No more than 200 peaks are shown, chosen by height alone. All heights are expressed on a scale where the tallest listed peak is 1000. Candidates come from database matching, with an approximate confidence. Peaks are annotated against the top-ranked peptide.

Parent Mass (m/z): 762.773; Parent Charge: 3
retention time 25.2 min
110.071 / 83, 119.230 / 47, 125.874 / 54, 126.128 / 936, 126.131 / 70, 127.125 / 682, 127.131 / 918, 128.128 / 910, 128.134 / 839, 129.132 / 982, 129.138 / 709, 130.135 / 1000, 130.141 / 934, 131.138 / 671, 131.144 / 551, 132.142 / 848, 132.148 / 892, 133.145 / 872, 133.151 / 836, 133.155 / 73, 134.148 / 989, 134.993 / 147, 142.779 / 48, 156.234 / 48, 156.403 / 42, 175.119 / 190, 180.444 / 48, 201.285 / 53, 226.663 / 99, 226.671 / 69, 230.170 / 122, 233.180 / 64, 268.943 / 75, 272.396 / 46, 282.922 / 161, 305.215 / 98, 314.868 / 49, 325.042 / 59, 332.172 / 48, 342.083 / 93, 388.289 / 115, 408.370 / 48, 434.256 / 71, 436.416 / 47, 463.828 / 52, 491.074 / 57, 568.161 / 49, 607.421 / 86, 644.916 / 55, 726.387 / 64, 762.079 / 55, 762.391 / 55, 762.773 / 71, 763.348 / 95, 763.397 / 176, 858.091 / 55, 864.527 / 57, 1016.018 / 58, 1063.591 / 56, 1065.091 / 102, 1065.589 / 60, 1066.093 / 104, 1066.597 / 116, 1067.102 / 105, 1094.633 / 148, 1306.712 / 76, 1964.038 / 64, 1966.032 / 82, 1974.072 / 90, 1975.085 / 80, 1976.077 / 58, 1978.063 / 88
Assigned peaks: y1 (175.119) | y2 (607.421) | y5 (864.527) | y7 (1094.633) | y9 (1306.712) | b1 (434.256) | precursor^3 (762.773) | cleaved tag (305.215) | tag reporter (126.128) | tag reporter (126.131) | tag reporter (127.125) | tag reporter (127.131) | tag reporter (128.128) | tag reporter (128.134) | tag reporter (129.132) | tag reporter (129.138) | tag reporter (130.135) | tag reporter (130.141) | tag reporter (131.138) | tag reporter (131.144) | tag reporter (132.142) | tag reporter (132.148) | tag reporter (133.145) | tag reporter (133.151) | tag reporter (133.155) | tag reporter (134.148)
Likeliest peptide: (+304.21)-EK(+304.21)NPDMVAGEK(+304.21)R [high]
Mods: a TMTpro tag on the N-terminus, a TMTpro tag on K2 and a TMTpro tag on K11
Explained intensity: 81%
Protein match: Eukaryotic translation initiation factor 2 subunit 2 (EIF2S2, P20042)
Location: 189-200
Taxon: Homo sapiens
Measured neutral mass: 2285.297 Da
Order not shown by the fragments: K2-N3, P4-D5, M6-V7, A8-E10

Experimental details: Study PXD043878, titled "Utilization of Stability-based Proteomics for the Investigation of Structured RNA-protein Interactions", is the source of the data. Species: Homo sapiens. Conditions of this sample: strain: LNCaP; material: nuclear lysate. Digestion was done with trypsin. Recorded with HCD fragmentation (instrument: Orbitrap Exploris 480).